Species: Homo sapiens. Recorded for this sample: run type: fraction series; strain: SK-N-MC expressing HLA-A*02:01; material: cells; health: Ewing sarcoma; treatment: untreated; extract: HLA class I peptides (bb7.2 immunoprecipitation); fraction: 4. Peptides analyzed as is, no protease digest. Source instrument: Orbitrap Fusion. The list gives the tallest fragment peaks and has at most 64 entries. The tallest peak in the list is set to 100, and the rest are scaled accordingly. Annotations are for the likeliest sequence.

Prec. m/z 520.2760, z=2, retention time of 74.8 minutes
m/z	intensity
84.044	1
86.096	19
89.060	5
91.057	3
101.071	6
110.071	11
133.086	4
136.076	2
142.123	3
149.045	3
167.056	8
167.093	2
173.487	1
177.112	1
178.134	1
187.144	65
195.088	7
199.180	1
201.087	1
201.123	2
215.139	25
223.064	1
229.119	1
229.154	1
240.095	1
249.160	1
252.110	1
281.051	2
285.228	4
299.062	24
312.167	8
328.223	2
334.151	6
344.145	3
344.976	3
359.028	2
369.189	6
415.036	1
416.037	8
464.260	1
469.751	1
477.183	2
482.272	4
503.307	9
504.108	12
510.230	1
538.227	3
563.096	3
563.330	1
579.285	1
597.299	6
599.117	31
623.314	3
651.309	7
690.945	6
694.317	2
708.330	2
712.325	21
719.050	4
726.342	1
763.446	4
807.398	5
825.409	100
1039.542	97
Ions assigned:
- y3 +HGV, 312.167
- y4 +G, 369.189
- y5 +I, 482.272
- y6 +D, 597.299
- y7 +D, 712.325
- y8 +L, 825.409
- y9(2+) +I, 469.751
- b2 +TI, 215.139
- b3 +L, 328.223
- y6-H2O, 579.285
- y7-H2O, 694.317
- y8-H2O, 807.398
- a2, 187.144
- p, 1039.542
- GH-CO internal, 167.093
- GH internal, 195.088
- LD-CO internal, 201.123
- LD internal, 229.119
- GHG internal, 252.110
- LDD internal, 344.145
- immonium L/I, 86.096
- immonium H, 110.071
Best match: TILDDIGHGV
Confidence: very high, 99%
Molecular formula: C45H74N12O16; Theoretical neutral mass: 1038.5346 Da; Intensity explained: 68%; Protein: Abl interactor 2 (ABI2, Q9NYB9); Residues: 144-153; Neutral mass: 1038.537 Da